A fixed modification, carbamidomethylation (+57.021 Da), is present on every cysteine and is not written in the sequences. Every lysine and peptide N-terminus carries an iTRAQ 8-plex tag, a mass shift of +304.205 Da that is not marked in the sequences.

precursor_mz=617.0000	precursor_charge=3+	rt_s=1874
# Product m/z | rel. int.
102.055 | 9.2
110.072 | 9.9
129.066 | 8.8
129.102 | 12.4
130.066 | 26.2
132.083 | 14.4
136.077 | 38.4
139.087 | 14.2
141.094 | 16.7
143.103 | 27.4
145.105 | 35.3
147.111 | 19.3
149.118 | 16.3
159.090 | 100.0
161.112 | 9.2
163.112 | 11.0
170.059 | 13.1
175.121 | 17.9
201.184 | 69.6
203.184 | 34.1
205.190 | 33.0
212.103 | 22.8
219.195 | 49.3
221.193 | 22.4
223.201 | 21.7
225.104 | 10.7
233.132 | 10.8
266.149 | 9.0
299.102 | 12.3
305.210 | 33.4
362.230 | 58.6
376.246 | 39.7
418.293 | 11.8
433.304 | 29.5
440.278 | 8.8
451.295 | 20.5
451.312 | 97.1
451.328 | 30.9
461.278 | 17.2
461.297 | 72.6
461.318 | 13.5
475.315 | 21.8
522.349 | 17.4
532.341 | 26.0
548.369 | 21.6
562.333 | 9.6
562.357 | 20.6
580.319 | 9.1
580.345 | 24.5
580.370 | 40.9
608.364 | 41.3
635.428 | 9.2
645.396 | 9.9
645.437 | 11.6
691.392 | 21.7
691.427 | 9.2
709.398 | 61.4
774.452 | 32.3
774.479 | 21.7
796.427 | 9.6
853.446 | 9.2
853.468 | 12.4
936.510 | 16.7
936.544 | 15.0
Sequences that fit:
1) GVFTSGTWEEK (99%)
PTMs: only the fixed ones
Formula: C70[13C]14H129N19[15N]2O25
Precursor mass error: -5.2 ppm
Explained intensity: 39%
Bonds covered: 7 of 10
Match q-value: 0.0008
Source protein: Rab3 GTPase-activating protein catalytic subunit (RAB3GAP1, A0ABI7YCG6)
Protein positions: 101-111
Protein's organism: Felis catus
Precursor neutral mass: 1847.978 Da
Stretches of unproven order: T4-G6, T7-W8
Annotation: 451.312 is y1, 580.345 is y2, 709.398 is y3, 362.230 is b1, 461.297 is b2, 608.364 is b3, 853.468 is b6, 562.333 is y2-H2O, 691.392 is y3-H2O, 936.510 is b7-H2O, 433.304 is a2, 580.370 is a3, 102.055 is imm E, 159.090 is imm W, 305.210 is cleaved tag

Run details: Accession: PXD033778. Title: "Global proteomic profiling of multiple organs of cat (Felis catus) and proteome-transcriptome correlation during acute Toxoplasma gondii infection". The origin of the sample is Felis catus. The sample: time: 7 days post-infection. Proteolytic enzyme: trypsin. The spectra were recorded on TripleTOF 5600.